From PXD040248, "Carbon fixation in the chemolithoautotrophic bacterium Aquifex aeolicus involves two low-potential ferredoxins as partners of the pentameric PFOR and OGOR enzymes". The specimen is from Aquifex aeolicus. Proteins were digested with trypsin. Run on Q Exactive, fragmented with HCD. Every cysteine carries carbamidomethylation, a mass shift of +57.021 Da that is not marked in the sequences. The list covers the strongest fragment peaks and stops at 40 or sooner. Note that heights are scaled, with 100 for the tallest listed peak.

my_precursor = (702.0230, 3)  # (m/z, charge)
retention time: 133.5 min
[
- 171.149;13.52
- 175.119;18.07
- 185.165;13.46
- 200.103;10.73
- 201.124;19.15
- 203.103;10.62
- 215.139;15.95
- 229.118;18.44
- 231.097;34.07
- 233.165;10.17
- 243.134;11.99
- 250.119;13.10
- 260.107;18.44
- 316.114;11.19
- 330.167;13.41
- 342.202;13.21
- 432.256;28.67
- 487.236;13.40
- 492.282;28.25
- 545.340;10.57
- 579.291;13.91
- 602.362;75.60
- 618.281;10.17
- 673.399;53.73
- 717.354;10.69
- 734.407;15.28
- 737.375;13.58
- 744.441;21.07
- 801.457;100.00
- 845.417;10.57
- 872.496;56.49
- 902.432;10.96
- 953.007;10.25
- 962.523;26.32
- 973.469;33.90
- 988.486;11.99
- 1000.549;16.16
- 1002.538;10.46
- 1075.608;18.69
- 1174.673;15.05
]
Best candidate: EVLEM(ox)VQGAMQAGAAGLSIGR
Confidence: secure
Error: +0.9 ppm; Explained intensity: 66%; Bonds covered: 16 of 20; Observed mass: 2103.047 Da
Annotation:
175.119	y1
432.256	y4
545.340	y5
602.362	y6
673.399	y7
744.441	y8
801.457	y9
872.496	y10
1000.549	y11
229.118	b2
342.202	b3
618.281	b5
717.354	b6
845.417	b7
902.432	b8
973.469	b9
201.124	a2
200.103	int QA
215.139	int LE-CO
243.134	int LE
260.107	int MQ